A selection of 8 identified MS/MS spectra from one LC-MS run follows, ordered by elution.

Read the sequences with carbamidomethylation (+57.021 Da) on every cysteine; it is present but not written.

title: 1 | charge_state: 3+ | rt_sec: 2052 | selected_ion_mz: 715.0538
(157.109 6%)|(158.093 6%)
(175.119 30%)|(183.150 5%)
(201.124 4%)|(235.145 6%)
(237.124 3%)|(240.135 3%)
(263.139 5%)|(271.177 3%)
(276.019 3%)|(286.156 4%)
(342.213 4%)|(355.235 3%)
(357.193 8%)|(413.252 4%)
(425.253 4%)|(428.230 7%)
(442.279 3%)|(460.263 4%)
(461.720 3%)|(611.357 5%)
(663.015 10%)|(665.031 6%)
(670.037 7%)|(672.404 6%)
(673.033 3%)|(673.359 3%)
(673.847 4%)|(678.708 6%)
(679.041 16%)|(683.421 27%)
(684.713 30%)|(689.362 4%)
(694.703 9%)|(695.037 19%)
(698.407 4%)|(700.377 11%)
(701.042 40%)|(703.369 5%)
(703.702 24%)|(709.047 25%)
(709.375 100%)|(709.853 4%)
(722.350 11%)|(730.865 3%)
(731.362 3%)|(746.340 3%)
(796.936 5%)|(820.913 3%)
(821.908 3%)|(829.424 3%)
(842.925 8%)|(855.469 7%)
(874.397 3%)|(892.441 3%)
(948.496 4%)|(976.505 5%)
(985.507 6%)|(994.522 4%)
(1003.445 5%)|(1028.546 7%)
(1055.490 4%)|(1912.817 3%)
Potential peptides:
1. RGQTCYRPLRGDGLAPLGR (0.90)
Theoretical neutral mass: 2142.1229 Da
Error: +7.8 ppm
Cleavages seen: 6 of 18
Annotated peaks: 157.11 [y1-H2O], 158.09 [y1-NH3], 175.12 [y1], 342.21 [y7^2], 425.25 [y4-NH3], 442.28 [y4], 461.72 [b7^2], 611.36 [y12^2], 663.02 [y18^3], 683.42 [y7], 709.05 [p-H2O^3], 709.38 [p-NH3^3], 722.35 [b12-NH3^2], 730.87 [b12^2], 731.36 [b12^2 iso1], 842.93 [b15-NH3^2], 855.47 [y9], 976.51 [b18-NH3^2], 985.51 [y18-NH3^2]

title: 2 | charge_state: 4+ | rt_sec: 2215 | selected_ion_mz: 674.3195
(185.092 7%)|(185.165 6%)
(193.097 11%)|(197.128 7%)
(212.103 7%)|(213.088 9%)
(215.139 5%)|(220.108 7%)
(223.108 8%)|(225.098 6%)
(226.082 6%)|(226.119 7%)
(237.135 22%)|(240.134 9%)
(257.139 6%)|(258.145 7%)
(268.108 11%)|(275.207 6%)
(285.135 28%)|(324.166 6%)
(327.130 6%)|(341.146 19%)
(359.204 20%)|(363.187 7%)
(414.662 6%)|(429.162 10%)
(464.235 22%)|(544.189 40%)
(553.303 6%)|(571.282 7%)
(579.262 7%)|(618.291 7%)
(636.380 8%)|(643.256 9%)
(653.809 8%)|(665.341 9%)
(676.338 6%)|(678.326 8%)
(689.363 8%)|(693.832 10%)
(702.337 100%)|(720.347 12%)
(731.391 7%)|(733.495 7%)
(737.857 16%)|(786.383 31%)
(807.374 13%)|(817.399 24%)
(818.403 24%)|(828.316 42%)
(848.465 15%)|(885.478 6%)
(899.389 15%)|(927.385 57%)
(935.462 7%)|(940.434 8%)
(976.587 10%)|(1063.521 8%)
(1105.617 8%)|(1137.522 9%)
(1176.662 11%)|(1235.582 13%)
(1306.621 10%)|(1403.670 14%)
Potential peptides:
1. FHPDTDDVPVPAPAGDQKEVDTSEK (0.99)
Theoretical neutral mass: 2693.2457 Da
Error: +1.2 ppm
Cleavages seen: 15 of 24
Annotated peaks: 185.09 [int(PD-CO)], 197.13 [int(VP)], 213.09 [int(PD)], 226.12 [int(PAG)], 240.13 [int(APA)], 257.14 [a2], 258.15 [y2-H2O], 285.14 [b2], 341.15 [int(PAGD)], 363.19 [y3], 414.66 [b7^2], 429.16 [int(PDTD)], 464.24 [y4], 544.19 [int(PDTDD)], 579.26 [y5], 618.29 [y11^2], 643.26 [int(PDTDDV)], 653.81 [y12^2], 678.33 [y6], 702.34 [y13^2], 737.86 [y14^2], 786.38 [y15^2], 807.37 [y7], 828.32 [b7], 899.39 [a8], 927.39 [b8], 935.46 [y8], 1063.52 [y9], 1235.58 [y11], 1306.62 [y12], 1403.67 [y13]

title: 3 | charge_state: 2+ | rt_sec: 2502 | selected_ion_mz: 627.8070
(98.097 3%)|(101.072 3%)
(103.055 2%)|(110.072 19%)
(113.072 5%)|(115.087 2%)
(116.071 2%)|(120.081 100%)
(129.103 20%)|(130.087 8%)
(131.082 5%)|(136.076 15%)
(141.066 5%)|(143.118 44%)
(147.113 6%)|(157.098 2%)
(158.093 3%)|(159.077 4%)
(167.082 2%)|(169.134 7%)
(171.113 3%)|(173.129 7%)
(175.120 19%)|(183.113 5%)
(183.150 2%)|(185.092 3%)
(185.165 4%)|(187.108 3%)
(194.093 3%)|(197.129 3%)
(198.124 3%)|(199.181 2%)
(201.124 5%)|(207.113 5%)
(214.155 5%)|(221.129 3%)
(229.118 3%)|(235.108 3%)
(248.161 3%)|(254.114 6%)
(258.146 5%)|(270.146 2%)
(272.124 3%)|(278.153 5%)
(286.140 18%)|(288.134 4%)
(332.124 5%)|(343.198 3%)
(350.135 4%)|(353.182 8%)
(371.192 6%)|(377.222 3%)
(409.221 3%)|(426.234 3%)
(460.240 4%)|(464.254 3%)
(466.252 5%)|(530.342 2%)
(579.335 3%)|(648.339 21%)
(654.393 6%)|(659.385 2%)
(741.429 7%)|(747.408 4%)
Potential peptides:
1. GTFSDVPSSVMK (0.99)
Theoretical neutral mass: 1253.5962 Da
Error: +2.6 ppm
Cleavages seen: 7 of 11
Annotated peaks: 120.08 [immonium F], 129.10 [y1-H2O], 130.09 [y1-NH3], 131.08 [a2], 141.07 [b2-H2O], 147.11 [y1], 159.08 [b2], 254.11 [int(PSS-H2O)], 272.12 [int(PSS)], 278.15 [y2], 288.13 [b3-H2O], 332.12 [int(FSD-H2O)], 350.14 [int(FSD)], 371.19 [int(VPSS)], 377.22 [y3], 464.25 [y4], 648.34 [y6], 747.41 [y7]

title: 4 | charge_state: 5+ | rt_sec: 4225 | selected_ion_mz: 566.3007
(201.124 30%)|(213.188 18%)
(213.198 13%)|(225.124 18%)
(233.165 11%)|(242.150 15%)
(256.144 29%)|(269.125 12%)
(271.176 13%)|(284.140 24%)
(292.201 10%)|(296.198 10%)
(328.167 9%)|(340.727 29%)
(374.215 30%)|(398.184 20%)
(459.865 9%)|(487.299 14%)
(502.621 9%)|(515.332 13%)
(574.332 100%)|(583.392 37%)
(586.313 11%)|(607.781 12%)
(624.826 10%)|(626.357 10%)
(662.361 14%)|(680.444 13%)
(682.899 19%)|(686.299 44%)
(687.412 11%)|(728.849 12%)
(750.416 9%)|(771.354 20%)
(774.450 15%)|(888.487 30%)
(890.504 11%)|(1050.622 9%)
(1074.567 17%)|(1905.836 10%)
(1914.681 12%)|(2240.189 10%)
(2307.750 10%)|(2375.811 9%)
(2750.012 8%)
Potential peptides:
1. LQDGLLHITTCSFVAPWNSLSLAQR (0.90)
Theoretical neutral mass: 2826.4487 Da
Error: +6.5 ppm
Cleavages seen: 10 of 24
Annotated peaks: 225.12 [b2-NH3], 242.15 [b2], 374.22 [y3], 398.18 [int(PWN)], 487.30 [y4], 574.33 [y5], 586.31 [y10^2], 662.36 [y12-H2O^2], 687.41 [y6], 774.45 [y7], 888.49 [y8], 890.50 [b8], 1074.57 [y9]

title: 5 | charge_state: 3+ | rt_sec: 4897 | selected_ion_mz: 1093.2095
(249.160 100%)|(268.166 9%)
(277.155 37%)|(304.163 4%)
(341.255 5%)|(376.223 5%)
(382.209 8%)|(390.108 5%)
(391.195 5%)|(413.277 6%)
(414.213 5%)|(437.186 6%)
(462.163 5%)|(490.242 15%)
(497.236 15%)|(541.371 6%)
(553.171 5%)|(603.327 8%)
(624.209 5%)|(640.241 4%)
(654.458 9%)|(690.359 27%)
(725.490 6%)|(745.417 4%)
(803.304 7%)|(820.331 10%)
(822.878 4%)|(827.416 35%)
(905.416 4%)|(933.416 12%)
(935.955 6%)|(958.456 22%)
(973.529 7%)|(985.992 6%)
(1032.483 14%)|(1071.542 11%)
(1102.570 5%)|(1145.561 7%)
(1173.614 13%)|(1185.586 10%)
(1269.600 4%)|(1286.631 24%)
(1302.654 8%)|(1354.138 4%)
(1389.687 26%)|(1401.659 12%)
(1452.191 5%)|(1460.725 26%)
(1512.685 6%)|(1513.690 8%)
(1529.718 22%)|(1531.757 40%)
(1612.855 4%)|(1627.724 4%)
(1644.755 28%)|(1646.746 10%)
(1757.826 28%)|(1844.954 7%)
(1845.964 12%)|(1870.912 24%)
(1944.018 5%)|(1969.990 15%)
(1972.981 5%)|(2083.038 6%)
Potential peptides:
1. YLVPVANDCYIVLLDQDTNLMHSIWER (0.99)
Theoretical neutral mass: 3276.5948 Da
Error: +3.6 ppm
Cleavages seen: 18 of 26
Annotated peaks: 249.16 [a2], 268.17 [int(PVA)], 277.16 [b2], 304.16 [y2], 376.22 [b3], 382.21 [int(PVAN)], 390.11 [int(NDC)], 414.21 [y6^2], 437.19 [int(CYI)], 490.24 [y3], 497.24 [int(PVAND)], 553.17 [int(NDCY)], 603.33 [y4], 690.36 [y5], 822.88 [y13^2], 827.42 [y6], 935.96 [y15^2], 958.46 [y7], 1032.48 [b9], 1071.54 [y8], 1185.59 [y9], 1269.60 [y10-NH3], 1286.63 [y10], 1389.69 [b12-H2O], 1401.66 [y11], 1512.69 [y12-NH3], 1513.69 [y12-NH3 iso1], 1529.72 [y12], 1627.72 [y13-NH3], 1644.76 [y13], 1757.83 [y14], 1870.91 [y15], 1969.99 [y16]
Probable co-eluting peptide: KIVSLLAASEAEVEQLLSER/2 at m/z 1093.11, with 341.26 [b3], 391.20 [y3], 541.37 [b5], 654.46 [b6], 725.49 [b7], 745.42 [y6], 973.53 [y8], 1102.57 [y9], 1173.61 [y10], 1302.65 [y11], 1460.73 [y13], 1531.76 [y14], 1844.95 [y17], 1944.02 [y18]

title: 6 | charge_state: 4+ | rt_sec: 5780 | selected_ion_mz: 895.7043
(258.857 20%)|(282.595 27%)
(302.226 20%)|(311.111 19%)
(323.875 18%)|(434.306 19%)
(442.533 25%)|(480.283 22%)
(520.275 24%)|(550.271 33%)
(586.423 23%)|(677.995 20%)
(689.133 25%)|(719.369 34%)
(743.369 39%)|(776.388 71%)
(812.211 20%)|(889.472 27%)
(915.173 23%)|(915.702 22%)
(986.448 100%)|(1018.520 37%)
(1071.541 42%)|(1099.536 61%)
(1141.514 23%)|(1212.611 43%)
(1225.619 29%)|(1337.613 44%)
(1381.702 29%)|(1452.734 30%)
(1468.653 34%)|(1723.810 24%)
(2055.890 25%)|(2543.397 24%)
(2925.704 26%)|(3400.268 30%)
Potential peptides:
1. LRATGEDENILFSPLSIALAMGMMELGAQGSTQK (0.90)
Theoretical neutral mass: 3578.7783 Da
Error: +2.7 ppm
Cleavages seen: 12 of 33
Annotated peaks: 520.28 [y5], 550.27 [b10^2], 719.37 [y7], 743.37 [b7], 776.39 [y8], 889.47 [y9], 986.45 [b9], 1018.52 [y10], 1071.54 [a10], 1099.54 [b10], 1212.61 [b11], 1337.61 [y13], 1468.65 [y14], 1723.81 [y17]

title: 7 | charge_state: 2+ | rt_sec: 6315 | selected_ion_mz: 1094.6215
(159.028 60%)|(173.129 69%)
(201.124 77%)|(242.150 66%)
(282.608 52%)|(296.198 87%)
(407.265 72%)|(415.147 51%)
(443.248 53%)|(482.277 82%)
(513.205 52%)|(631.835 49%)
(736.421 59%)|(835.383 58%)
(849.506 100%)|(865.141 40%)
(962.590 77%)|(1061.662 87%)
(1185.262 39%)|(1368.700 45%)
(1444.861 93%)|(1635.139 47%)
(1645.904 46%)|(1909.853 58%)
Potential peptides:
1. LSIQTDSPVWVILSEIFLK (0.90)
Theoretical neutral mass: 2187.2191 Da
Error: +4.3 ppm
Cleavages seen: 7 of 18
Annotated peaks: 173.13 [a2], 201.12 [b2], 242.15 [int(IQ)], 296.20 [b3-H2O], 407.27 [y3], 443.25 [int(ILSE)], 482.28 [int(PVWV)], 736.42 [y6], 849.51 [y7], 962.59 [y8], 1061.66 [y9], 1645.90 [y14]

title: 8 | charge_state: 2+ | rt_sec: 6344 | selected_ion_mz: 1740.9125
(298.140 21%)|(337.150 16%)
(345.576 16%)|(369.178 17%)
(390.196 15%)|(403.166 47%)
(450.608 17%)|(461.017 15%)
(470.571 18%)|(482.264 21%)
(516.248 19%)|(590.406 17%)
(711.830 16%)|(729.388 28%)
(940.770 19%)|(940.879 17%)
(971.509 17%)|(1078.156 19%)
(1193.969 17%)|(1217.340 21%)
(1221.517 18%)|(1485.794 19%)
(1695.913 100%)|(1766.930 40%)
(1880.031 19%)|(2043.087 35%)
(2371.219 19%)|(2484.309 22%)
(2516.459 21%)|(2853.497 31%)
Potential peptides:
1. ICELLPEAAINDVYLAPLLQCLIEGLSAEPR (0.90)
Theoretical neutral mass: 3479.8044 Da
Error: +1.7 ppm
Cleavages seen: 11 of 30
Annotated peaks: 298.14 [int(PEA)], 369.18 [int(PEAA)], 403.17 [b3], 516.25 [b4], 729.39 [y7], 971.51 [y9], 1485.79 [y13], 1695.91 [y15], 1766.93 [y16], 1880.03 [y17], 2043.09 [y18], 2371.22 [y21], 2484.31 [y22]

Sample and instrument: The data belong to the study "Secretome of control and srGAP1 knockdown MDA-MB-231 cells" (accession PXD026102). Material from Homo sapiens was analysed. Sample conditions: strain: MDA-MB-231; material: conditioned medium (secretome); health: breast cancer; time: 48 h conditioning. Cleaved with trypsin. Instrument = Q Exactive HF.